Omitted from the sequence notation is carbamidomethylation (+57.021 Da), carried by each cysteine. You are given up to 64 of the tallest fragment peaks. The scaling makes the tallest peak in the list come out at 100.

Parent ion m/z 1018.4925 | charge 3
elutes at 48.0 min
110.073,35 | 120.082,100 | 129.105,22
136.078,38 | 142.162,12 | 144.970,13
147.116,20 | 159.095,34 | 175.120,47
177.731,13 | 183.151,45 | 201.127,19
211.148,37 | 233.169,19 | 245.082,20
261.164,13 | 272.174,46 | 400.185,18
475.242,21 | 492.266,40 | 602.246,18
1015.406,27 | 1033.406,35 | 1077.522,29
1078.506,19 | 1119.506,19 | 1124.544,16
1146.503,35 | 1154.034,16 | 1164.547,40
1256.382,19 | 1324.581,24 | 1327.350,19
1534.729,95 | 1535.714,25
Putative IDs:
1) EPHNYGGYDLFILPLCSPSQSWPGYR | 90%
Modifications: only the fixed ones
Chemical formula: C141H197N35O40S
Calculated monoisotopic mass: 3052.4178 Da
Mass error: +12.4 ppm
Matched intensity: 70%
Neutral mass: 3052.456 Da
Fragment annotation: y1+ at 175.12, y4+ at 492.27, y9+ at 1077.52, y10+ at 1164.55, y11+ at 1324.58, y13+ at 1534.73, b9+ at 1033.41, b10+ at 1146.50, y4-NH3+ at 475.24, b9-H2O+ at 1015.41, int(LP-CO) at 183.15, int(LP) at 211.15, int(LF-CO) at 233.17, int(LF) at 261.16, int(SPSQ) at 400.19, imm(H) at 110.07, imm(F) at 120.08, imm(Y) at 136.08, imm(W) at 159.10

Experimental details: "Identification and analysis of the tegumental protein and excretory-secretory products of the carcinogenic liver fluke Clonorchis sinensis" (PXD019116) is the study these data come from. The study's record names Rattus norvegicus and Clonorchis sinensis. The digesting enzyme was trypsin. Measured on LTQ Orbitrap Elite.